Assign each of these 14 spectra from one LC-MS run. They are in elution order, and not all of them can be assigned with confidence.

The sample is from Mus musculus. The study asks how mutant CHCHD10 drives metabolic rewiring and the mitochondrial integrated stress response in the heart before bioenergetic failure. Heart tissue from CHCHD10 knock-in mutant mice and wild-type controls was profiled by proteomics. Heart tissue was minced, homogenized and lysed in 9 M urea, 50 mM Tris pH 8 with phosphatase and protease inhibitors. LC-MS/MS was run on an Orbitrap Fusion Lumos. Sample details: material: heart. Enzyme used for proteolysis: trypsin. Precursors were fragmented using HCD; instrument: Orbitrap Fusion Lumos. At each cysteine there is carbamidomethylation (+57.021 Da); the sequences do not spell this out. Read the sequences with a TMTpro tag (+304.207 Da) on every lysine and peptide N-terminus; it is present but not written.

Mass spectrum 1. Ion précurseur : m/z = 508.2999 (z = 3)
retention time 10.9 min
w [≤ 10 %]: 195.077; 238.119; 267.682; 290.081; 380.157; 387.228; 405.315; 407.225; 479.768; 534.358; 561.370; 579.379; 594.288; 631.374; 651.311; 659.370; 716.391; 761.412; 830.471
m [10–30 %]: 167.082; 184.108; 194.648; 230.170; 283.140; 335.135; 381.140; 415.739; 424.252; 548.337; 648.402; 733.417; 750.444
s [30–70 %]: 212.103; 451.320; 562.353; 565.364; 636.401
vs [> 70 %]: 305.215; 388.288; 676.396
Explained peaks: -
Proposed peptide: no reliable match
Neutral mass: 1521.878 Da

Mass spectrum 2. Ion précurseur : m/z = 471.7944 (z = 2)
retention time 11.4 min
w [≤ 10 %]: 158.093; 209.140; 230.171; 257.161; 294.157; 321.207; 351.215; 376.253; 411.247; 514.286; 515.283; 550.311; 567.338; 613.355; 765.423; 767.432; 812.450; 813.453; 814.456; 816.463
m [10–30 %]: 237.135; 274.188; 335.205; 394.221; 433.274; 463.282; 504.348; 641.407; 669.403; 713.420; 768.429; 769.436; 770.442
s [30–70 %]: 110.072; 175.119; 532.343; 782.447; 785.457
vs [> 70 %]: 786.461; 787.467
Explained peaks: -
Proposed peptide: no peptide assigned
Neutral mass: 941.574 Da

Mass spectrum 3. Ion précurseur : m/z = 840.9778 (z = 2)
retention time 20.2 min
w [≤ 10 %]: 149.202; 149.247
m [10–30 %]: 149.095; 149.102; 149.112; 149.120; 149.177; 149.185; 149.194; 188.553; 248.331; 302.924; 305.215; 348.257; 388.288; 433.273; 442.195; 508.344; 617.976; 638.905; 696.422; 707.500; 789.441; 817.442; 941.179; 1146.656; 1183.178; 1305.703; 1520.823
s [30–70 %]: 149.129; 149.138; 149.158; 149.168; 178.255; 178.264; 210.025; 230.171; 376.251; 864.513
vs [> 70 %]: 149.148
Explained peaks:
mz,ion
864.513,y6
376.251,b1
1305.703,y10
305.215,whole tag
817.442,b5
348.257,a1
789.441,a5
696.422,y4
442.195,int PSQE
508.344,y2
Proposed peptide: APSQEPASTGK
Certainty: about even
Neutral mass: 1679.941 Da

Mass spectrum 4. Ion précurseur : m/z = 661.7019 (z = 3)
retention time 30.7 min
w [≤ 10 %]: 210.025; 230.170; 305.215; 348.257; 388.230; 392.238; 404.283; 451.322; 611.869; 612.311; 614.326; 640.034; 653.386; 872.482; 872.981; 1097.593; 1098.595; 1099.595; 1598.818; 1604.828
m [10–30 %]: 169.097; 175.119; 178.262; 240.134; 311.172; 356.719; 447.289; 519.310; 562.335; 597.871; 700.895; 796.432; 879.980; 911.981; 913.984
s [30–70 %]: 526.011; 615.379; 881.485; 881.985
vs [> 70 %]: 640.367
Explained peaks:
mz,ion
640.367,precursor-CH4SO+++
562.335,b5++
796.432,y7-CH4SO
519.310,b2
175.119,y1
614.326,y5
388.230,y3
305.215,whole tag
404.283,b1
611.869,b6++
Proposed peptide: VDGKDVM(ox)PEVNR
Certainty: highly likely
Molecular formula: C72[13C]14H145N19[15N]4O27S
Bonds covered: 7 of 11
Neutral mass: 1982.084 Da
Residues whose order the peaks leave open: G3-D5, P8-E9, V10-N11

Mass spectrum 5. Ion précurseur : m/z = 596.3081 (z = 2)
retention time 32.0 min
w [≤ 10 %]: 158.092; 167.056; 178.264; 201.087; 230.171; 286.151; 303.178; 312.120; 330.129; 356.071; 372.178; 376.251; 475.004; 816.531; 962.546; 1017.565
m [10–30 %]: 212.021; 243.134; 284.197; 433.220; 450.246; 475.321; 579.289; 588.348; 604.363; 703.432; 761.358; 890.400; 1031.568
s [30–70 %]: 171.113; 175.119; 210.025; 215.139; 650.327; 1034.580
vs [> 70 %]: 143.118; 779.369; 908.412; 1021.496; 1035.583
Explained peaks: -
Proposed peptide: no peptide assigned
Neutral mass: 1190.602 Da

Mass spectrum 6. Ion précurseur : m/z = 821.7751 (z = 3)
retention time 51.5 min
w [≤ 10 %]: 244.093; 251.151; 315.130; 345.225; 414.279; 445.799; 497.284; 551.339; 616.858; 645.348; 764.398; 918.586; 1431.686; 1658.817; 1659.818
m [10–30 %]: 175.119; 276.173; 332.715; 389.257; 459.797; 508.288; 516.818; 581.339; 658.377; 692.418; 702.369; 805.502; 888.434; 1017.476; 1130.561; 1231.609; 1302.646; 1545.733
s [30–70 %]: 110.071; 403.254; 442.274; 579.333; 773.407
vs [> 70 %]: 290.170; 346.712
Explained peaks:
mz,ion
290.170,b2++
346.712,b3++
442.274,b1
403.254,b4++
773.407,y7
579.333,b2
110.071,Imm-H
1017.476,y9
692.418,b3
888.434,y8
581.339,b7++
1231.609,y11
516.818,b6++
1130.561,y10
805.502,b4
658.377,b9-H2O++
1302.646,y12
702.369,y6
459.797,b5++
508.288,y4
175.119,y1
1545.733,y14
414.279,a1
616.858,b8++
1659.818,y15 13C
551.339,a2
918.586,b5
345.225,y3
1658.817,y15
645.348,y5
1431.686,y13
244.093,int NE
251.151,int HL
315.130,int NEA
Proposed peptide: HHLIINEATLEDAGHYAVR
Certainty: almost certain
Molecular formula: C103[13C]7H172N30[15N]2O32
Bonds covered: 17 of 18
Neutral mass: 2462.303 Da
Residues whose order the peaks leave open: A17-V18

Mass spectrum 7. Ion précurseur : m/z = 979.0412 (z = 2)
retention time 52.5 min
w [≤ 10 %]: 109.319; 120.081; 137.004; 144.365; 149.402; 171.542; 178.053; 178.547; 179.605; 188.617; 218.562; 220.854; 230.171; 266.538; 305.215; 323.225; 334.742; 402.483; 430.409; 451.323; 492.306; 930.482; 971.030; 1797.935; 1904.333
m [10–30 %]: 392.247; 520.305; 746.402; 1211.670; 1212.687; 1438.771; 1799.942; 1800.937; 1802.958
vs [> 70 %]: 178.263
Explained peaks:
mz,ion
392.247,b1
520.305,b2
746.402,b4
1211.670,y11
305.215,whole tag
930.482,b6
492.306,a2
Proposed peptide: SQPEPSPVLSQLSQR
Certainty: more likely than not
Neutral mass: 1956.068 Da

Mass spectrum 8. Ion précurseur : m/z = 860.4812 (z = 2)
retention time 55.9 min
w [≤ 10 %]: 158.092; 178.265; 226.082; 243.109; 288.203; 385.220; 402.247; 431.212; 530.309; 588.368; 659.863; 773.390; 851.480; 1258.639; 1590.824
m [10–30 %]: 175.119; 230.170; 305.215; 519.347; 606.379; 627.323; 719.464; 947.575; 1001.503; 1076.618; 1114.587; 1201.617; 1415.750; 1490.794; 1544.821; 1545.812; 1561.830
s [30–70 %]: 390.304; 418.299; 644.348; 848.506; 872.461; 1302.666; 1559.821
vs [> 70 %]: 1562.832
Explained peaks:
mz,ion
1302.666,y11
418.299,b1
644.348,y5
848.506,b5
390.304,a1
872.461,y7
175.119,y1
305.215,whole tag
1201.617,y10
1001.503,y8
947.575,b6
719.464,b4
606.379,b3
519.347,b2
1114.587,y9
1076.618,b7
627.323,y5-NH3
385.220,y3-NH3
773.390,y6
243.109,int NQ
530.309,y4
402.247,y3
288.203,y2
158.092,y1-NH3
431.212,int TSLE
588.368,b3-H2O
851.480,precursor-H2O++
Proposed peptide: ITSLEVENQNLR
Certainty: almost certain
Molecular formula: C67[13C]7H127N19[15N]2O25
Bonds covered: 11 of 11
Neutral mass: 1718.948 Da
Residues whose order the peaks leave open: none

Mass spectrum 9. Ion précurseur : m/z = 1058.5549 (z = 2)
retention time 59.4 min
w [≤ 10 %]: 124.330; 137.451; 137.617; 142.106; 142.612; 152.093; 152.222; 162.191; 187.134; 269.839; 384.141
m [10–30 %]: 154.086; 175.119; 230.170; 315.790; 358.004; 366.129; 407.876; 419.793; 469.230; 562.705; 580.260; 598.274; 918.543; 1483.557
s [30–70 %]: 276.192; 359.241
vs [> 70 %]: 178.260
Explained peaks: -
Proposed peptide: unknown
Neutral mass: 2115.095 Da

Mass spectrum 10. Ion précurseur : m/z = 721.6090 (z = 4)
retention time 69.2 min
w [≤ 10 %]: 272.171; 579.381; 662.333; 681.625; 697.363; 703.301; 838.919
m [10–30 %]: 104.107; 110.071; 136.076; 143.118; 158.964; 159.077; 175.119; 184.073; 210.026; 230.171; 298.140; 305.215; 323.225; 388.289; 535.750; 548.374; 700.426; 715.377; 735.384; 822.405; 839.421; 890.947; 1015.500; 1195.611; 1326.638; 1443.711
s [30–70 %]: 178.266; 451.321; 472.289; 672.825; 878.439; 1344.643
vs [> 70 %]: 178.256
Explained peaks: -
Proposed peptide: unassigned
Neutral mass: 2882.407 Da

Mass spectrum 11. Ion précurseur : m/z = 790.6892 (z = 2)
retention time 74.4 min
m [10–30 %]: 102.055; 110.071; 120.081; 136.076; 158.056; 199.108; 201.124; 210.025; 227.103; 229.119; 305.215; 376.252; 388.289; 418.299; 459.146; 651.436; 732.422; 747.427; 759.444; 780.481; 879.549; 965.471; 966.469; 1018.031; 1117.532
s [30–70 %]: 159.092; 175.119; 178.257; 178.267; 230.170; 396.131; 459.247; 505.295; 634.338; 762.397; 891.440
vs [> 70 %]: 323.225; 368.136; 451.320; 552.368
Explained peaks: -
Proposed peptide: unidentified
Neutral mass: 1579.364 Da

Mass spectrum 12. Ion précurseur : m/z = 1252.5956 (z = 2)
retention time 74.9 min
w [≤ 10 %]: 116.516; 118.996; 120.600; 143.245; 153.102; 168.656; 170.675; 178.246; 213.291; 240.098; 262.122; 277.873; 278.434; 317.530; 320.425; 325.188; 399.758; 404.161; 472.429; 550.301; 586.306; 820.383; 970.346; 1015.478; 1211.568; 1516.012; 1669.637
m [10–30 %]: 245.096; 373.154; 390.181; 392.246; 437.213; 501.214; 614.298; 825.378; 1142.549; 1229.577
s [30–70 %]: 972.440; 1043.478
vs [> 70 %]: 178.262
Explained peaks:
mz,ion
1043.478,b7
972.440,b6
1142.549,b8
501.214,int PM(ox)QQ
373.154,int PM(ox)Q
825.378,b5
1229.577,b9
392.246,b1
614.298,int PM(ox)QQI
325.188,int PNL
820.383,y7
404.161,int M(ox)QQ
1211.568,b9-H2O
1015.478,a7
Proposed peptide: STGCDFAVSPNLMPM(ox)QQIST
Certainty: more likely than not
Other possibilities: STGCDFAVSPNLM(ox)PMQQIST [less likely]
Too few site-determining ions to place the modification firmly.
Neutral mass: 2503.177 Da

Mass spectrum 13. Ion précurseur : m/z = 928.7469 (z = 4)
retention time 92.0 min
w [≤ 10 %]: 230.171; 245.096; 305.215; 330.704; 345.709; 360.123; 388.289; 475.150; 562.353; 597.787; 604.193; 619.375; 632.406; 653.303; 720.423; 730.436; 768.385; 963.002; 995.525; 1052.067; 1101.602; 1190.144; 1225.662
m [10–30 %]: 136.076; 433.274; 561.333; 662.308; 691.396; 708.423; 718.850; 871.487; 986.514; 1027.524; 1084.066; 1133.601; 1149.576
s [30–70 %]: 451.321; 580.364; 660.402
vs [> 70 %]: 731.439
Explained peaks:
mz,ion
731.439,b4
580.364,y2
451.321,y1
660.402,b3
561.333,b2
136.076,Imm-Y
708.423,y3
986.514,y5
871.487,y4
1027.524,b13++
1149.576,y6
433.274,b1
1133.601,b15++
691.396,y3-NH3
1084.066,b14++
475.150,int PM(ox)DD
604.193,int PM(ox)DDE
720.423,int ETGK
305.215,whole tag
562.353,y2-H2O
619.375,int GKE
632.406,a3
345.709,y3-H2O++
245.096,int PM(ox)
360.123,int PM(ox)D
1190.144,b16++
1225.662,b17++
963.002,b12++
Proposed peptide: QQVAPM(ox)DDETGKELVLALYDYQEK
Certainty: almost certain
Molecular formula: C146[13C]21H266N32[15N]6O53S
Bonds covered: 16 of 23
Neutral mass: 3710.958 Da
Residues whose order the peaks leave open: P5-K12

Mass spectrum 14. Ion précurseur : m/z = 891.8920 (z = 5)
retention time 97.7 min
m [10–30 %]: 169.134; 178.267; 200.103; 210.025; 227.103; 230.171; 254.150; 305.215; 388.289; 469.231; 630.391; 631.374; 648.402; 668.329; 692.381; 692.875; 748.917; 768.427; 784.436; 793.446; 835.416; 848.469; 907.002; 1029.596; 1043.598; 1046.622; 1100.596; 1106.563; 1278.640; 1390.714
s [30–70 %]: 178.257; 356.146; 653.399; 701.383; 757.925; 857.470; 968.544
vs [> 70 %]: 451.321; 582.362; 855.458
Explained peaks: -
Proposed peptide: no peptide assigned
Neutral mass: 4454.424 Da